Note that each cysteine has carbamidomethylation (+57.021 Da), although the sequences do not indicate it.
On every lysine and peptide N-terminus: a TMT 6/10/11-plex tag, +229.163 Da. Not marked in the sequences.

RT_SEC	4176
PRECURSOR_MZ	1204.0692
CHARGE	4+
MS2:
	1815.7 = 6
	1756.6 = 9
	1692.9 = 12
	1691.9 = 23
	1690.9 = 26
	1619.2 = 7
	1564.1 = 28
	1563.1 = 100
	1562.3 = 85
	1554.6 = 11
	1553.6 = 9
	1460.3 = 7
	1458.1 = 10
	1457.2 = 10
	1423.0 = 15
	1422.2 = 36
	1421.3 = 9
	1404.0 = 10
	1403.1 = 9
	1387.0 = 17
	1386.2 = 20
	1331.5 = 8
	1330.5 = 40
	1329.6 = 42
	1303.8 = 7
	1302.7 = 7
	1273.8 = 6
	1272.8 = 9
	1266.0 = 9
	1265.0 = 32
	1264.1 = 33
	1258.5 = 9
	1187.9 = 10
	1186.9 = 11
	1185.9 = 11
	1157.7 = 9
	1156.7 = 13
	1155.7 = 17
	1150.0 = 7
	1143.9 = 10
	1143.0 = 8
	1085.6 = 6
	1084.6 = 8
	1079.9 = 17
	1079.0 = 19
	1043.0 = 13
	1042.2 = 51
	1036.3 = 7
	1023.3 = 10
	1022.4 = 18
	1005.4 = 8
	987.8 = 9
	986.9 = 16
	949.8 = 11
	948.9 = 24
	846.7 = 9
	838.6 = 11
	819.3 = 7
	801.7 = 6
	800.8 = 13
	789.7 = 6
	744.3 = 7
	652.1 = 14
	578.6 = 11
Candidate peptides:
1. VYDACMDAFDCLPLAALMNQQFLCVHGGLSPEIN[+0.9840]TLDDIR 80%
Measured neutral mass: 4812.248 Da
Assigned peaks: 1562.3 y28++, 1042.2 y28+++, 1329.6 b21++ or y23++, 1422.2 y25++, 1264.1 y22++, 1690.9 b12+, 1691.9 b12+ 13C, 1386.2 y24++, 1155.7 b8+, 652.1 b9++, 1156.7 b8+ 13C, 578.6 b8++, 838.6 b5+, 1186.9 y10+, 1457.2 y26++, 1187.9 y10+ 13C, 1553.6 y28-H2O++, 1756.6 y31++, 1403.1 b22++ or y37+++, 1084.6 b7+, 1143.0 y20++, 1303.8 b9+ 13C, 1302.7 b9+, 1619.2 y29++, 789.7 b11++, 1085.6 b7+ 13C

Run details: Sample organism: Mus musculus. Sample conditions: material: cerebral cortex; time: adult; extract: N-glycopeptides (HILIC and multi-lectin enrichment, PNGase F deglycosylated); fraction: 13. Protein cleavage by trypsin. The mass spectrometer used was Orbitrap Fusion Lumos, with CID as the fragmentation method. MS2 resolution: low (0.5 m/z tolerance).